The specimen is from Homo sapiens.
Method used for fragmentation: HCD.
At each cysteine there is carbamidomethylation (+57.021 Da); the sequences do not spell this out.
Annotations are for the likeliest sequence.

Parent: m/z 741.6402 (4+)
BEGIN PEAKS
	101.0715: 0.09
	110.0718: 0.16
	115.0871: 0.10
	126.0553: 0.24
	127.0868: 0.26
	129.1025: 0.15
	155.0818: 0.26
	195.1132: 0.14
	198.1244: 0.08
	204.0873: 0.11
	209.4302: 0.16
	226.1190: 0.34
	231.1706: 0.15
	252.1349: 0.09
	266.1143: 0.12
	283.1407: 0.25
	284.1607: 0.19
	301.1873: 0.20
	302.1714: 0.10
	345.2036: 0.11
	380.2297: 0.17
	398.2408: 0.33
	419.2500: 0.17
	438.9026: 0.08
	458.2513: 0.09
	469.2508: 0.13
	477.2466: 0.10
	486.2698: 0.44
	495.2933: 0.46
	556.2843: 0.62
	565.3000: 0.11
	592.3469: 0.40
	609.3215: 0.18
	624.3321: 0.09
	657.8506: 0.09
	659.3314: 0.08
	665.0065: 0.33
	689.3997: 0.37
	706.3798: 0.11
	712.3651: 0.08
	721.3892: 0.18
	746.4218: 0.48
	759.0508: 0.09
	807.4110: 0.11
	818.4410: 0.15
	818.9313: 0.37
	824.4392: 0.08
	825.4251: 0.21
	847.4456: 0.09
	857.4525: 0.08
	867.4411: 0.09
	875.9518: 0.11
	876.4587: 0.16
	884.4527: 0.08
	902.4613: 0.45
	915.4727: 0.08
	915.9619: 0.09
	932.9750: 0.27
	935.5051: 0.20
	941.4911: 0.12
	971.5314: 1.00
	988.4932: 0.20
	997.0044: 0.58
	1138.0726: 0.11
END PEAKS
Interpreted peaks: {"101.0715": "immonium Q", "127.0868": "internal PG-CO", "129.1025": "y1-H2O", "155.0818": "internal PG", "195.1132": "internal PP", "198.1244": "internal PQ-CO", "226.1190": "internal PQ", "252.1349": "internal PPG", "283.1407": "internal PQG", "284.1607": "y3-NH3", "301.1873": "y3", "345.2036": "y7++", "380.2297": "y4-H2O", "398.2408": "y4", "438.9026": "b13+++", "469.2508": "b4", "477.2466": "internal PQGPP", "486.2698": "y10++", "495.2933": "y5", "556.2843": "b5", "565.3000": "b17+++", "592.3469": "y6", "609.3215": "b12++", "657.8506": "b13++", "665.0065": "b20+++", "689.3997": "y7", "706.3798": "b14++", "746.4218": "y8", "759.0508": "b23+++", "807.4110": "b8", "818.9313": "b16++", "825.4251": "y17++", "847.4456": "b17++", "857.4525": "y9-NH3", "867.4411": "b18-NH3++", "875.9518": "b18++", "876.4587": "b18++ isotope", "902.4613": "y19++", "932.9750": "b19++", "935.5051": "b9", "971.5314": "y10", "988.4932": "b20-NH3++", "997.0044": "b20++", "1138.0726": "b23++"}
Suggested sequence: RSPQSPPGKPQGPPPQGGNQPQGPPPPPGK
How sure: 99%
Modified residues: none
Formula: C130H203N41O39
Calculated monoisotopic mass: 2962.5162 Da
Precursor mass error: +5.2 ppm
Intensity explained: 82%
Protein: Basic salivary proline-rich protein 1 (PRB1, P04280)
Measured neutral mass: 2962.532 Da
Order not fixed by the main ion series: R1-Q4, P6-G8, P10-Q11, P15-Q16, P21-Q22, P28-K30